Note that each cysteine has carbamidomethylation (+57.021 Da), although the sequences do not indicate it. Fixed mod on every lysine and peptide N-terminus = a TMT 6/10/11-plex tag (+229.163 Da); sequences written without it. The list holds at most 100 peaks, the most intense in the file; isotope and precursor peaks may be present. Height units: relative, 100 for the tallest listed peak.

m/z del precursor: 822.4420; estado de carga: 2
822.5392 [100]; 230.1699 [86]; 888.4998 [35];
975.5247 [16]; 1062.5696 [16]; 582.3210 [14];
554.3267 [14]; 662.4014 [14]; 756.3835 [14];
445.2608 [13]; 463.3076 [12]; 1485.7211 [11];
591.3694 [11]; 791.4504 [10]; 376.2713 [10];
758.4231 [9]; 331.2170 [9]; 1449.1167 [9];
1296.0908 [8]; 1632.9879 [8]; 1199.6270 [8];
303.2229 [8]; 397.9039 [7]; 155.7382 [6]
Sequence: TNHSSPEAQSK
Assignment confidence: 99%
Could also be: none
Modified residues: only the fixed ones
Formula: C63[13C]8H116N18[15N]2O24
Theoretical neutral mass: 1642.8680 Da
Share of listed intensity explained: 64%
Species: Homo sapiens
Order not shown by the fragments: none
Assigned peaks: y1 (376.2713), y2 (463.3076), y3 (591.3694), y4 (662.4014), y5 (791.4504), y6 (888.4998), y7 (975.5247), y8 (1062.5696), y9 (1199.6270), b1 (331.2170), b2 (445.2608), b3 (582.3210), b5 (756.3835), a1 (303.2229), a3 (554.3267), whole tag (230.1699)

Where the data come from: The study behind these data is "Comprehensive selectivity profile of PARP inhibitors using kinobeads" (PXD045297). Sample species: Homo sapiens. Lysate mix (HEK293, K-562, placenta, HepG2) incubated with kinobeads and inhibitor dose series (30 uM start, 5-fold dilution); TMT labelled, no offline fractionation, Orbitrap LC-MS/MS. Recorded for this sample: material: lysate mix of HEK293, K-562, HepG2 cells and placenta; method: kinobeads pull-down, TMT labelled. Protein cleavage by trypsin.